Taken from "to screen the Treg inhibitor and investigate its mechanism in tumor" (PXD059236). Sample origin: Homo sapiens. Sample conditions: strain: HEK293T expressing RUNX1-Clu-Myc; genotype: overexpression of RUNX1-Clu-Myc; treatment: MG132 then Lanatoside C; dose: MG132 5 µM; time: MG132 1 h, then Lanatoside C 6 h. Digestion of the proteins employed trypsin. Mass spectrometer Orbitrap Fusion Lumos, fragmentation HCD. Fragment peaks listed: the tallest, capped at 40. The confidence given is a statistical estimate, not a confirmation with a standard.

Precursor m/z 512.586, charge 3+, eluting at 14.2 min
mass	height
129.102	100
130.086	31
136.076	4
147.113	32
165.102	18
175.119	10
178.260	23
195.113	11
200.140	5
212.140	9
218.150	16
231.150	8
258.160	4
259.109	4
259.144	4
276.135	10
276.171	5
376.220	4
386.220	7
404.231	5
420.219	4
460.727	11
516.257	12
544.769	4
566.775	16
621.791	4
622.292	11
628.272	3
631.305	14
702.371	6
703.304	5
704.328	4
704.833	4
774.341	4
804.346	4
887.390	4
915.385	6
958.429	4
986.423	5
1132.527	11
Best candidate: KFQPDGRSDESAAK - 99%
Modified residues: none | Formula: C64H102N20O24 | Intensity explained: 59% | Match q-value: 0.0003 | Source protein: Pumilio homolog 3 (PUM3, Q15397) | Protein positions: 93-106 | Protein's organism: Homo sapiens | Order not fixed by the main ion series: P4-D5, G6-D9, S11-A12
Fragment matches: {"129.102": "y1-18", "147.113": "y1", "130.086": "y1-17", "218.150": "y2", "516.257": "b9^2", "460.727": "y9^2", "1132.527": "y11", "386.220": "b3-18", "200.140": "y2-18", "276.171": "b2", "404.231": "b3", "376.220": "y4", "704.833": "y13^2 isotope", "621.791": "y12-18^2", "704.328": "y13^2", "258.160": "b2-18", "259.144": "b2-17", "628.272": "PDGRSD internal"}